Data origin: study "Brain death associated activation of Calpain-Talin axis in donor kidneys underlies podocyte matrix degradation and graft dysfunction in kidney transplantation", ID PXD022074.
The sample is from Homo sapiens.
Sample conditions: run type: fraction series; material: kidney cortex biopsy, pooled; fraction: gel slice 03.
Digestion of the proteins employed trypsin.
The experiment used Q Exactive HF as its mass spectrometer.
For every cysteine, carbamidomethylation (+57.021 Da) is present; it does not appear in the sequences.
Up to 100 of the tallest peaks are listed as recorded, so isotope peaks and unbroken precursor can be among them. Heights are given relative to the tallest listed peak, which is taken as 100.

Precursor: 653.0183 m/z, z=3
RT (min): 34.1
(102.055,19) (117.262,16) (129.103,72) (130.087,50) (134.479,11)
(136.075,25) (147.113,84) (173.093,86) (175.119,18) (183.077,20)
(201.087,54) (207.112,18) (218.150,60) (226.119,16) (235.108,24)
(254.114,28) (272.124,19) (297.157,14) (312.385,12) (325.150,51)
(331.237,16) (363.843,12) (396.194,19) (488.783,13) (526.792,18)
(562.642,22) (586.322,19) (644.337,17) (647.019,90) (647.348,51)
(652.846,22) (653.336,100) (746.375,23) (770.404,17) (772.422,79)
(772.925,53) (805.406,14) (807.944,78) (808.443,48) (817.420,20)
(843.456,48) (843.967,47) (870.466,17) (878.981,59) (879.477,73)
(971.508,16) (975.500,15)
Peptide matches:
1. EAAAATQKRQELEAELAK: high, 90%
Molecular formula: C82H141N25O30
Monoisotopic mass: 1956.0276 Da
Precursor error: +2.8 ppm
Matched intensity: 71%
Cleavages seen: 7 of 17
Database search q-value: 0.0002
Protein: Plectin (PLEC, Q15149)
Residues: 1879-1896
Taxon: Homo sapiens
Observed mass: 1956.033 Da
Order taken from the database: E1-A2, T6-E15
Fragment assignments: y1 +K = 147.113, y2 +A = 218.150, y3 +L = 331.237, y13++ = 772.422, y14++ +A = 807.944, y15++ +A = 843.456, y15+++ = 562.642, y16++ +A = 878.981, y16+++ = 586.322, b2 +EA = 201.087, b3 +A = 272.124, y1-H2O = 129.103, y1-NH3 = 130.087, b2-H2O = 183.077, b3-H2O = 254.114, b4-H2O = 325.150, b5-H2O = 396.194, b15-NH3++ = 805.406, a1 = 102.055, a2 = 173.093, precursor-H2O+++ = 647.019, precursor-H2O+++ iso1 = 647.348, y13++ iso1 = 772.925, y14++ iso1 = 808.443, y16++ iso1 = 879.477